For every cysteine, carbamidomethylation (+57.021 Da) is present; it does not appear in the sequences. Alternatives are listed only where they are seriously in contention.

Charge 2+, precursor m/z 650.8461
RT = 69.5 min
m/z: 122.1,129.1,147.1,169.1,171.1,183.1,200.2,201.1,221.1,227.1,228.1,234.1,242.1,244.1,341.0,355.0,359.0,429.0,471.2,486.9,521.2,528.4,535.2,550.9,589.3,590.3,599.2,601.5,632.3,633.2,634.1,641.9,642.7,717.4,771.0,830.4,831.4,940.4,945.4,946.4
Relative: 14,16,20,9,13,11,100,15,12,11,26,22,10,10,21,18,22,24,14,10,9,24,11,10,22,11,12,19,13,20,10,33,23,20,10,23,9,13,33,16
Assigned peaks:
mz,ion
147.1,y1
234.1,y2
589.3,y5
717.4,y6
830.4,y7
945.4,y8
228.1,b2
471.2,b4
129.1,y1-H2O
200.2,a2
641.9,p-H2O++
590.3,y5 isotope
831.4,y7 isotope
946.4,y8 isotope
ID: NIQDLQNQISK
Confidence: 99%
Mods: none | Calculated monoisotopic mass: 1299.6783 Da | Explained intensity: 49% | Backbone bonds with an ion: 7 of 10 | Organism: Mus musculus | Order not shown by the fragments: N1-I2, N7-I9

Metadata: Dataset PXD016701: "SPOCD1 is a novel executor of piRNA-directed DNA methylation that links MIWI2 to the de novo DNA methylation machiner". Sample origin: Mus musculus. The study asks how the piRNA-guided protein MIWI2 directs de novo DNA methylation of young transposable elements in male foetal germ cells. Anti-HA affinity purifications from foetal testes of mice carrying HA-tagged SPOCD1 were compared with the same purification from wild-type testes to find SPOCD1-associated proteins, with lysates treated with benzonase. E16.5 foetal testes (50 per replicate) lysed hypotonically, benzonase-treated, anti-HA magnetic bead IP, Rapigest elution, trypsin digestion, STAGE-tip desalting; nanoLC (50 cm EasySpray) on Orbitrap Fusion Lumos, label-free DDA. Recorded for this sample: material: foetal testis; time: embryonic day 16.5; genotype: Spocd1 HA-tagged (Spocd1HA/+); treatment: benzonase; extract: anti-HA immunoprecipitation. The proteins underwent trypsin digestion. Note that the data were acquired on Orbitrap Fusion Lumos with HCD fragmentation. Fragment m/z values are accurate only to about 0.5.